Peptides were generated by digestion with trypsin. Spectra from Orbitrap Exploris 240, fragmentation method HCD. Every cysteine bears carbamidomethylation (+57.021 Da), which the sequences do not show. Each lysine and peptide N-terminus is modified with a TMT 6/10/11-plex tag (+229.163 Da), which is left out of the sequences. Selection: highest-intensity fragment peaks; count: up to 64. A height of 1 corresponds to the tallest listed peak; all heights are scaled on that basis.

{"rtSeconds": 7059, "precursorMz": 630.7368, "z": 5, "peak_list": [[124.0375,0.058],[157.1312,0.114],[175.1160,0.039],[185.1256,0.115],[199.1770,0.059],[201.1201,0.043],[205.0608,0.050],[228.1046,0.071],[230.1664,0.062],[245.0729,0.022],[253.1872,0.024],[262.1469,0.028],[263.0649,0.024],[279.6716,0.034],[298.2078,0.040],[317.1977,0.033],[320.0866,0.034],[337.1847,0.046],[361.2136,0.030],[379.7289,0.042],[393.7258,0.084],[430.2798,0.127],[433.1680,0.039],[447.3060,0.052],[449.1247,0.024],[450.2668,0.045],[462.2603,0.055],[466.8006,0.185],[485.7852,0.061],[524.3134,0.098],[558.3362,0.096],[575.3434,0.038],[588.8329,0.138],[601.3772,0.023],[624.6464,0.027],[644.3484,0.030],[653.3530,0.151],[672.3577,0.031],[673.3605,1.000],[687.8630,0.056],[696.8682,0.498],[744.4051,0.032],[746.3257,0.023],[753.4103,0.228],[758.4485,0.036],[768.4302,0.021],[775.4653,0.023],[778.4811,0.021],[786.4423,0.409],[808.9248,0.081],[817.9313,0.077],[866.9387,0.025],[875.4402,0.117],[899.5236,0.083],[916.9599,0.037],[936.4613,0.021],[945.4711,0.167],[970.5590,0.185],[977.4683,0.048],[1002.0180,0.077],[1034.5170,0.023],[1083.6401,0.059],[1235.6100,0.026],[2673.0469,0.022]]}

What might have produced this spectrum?
SLQDIIAILGM[Oxidation]DELSEEDKLTVSR (confident)

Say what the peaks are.
673.3605 -> b4 | 696.8682 -> y10++ | 786.4423 -> b5 | 753.4103 -> y11++ | 466.8006 -> y6++ | 970.5590 -> b7 | 945.4711 -> y15-CH4SO++ | 653.3530 -> y9++ | 588.8329 -> y8++ | 430.2798 -> b2 | 875.4402 -> y13++ | 185.1256 -> internal-IA | 157.1312 -> internal-IA-CO | 524.3134 -> y7++ | 558.3362 -> b3 | 899.5236 -> b6 | 808.9248 -> y12-H2O++ | 817.9313 -> y12++ | 230.1664 -> whole tag | 1083.6401 -> b8 | 687.8630 -> y10-H2O++ | 462.2603 -> y4 | 205.0608 -> internal-GM[Oxidation] | 977.4683 -> y15++ | 201.1201 -> internal-LS | 298.2078 -> internal-IIA | 175.1160 -> y1 | 433.1680 -> internal-LGM[Oxidation]D | 575.3434 -> y5 | 758.4485 -> a5 | 320.0866 -> internal-GM[Oxidation]D | 317.1977 -> b1 | 744.4051 -> y11-H2O++ | 644.3484 -> y9-H2O++ | 361.2136 -> y3 | 262.1469 -> y2 | 449.1247 -> internal-GM[Oxidation]DE | 263.0649 -> internal-M[Oxidation]D | 245.0729 -> internal-DE | 768.4302 -> b5-H2O

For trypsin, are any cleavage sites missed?
Yes; the enzyme missed 1, after K19.

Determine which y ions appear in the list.
y1, y2, y3, y4, y5, y6, y7, y8, y9, y10, y11, y12, y13 and y15.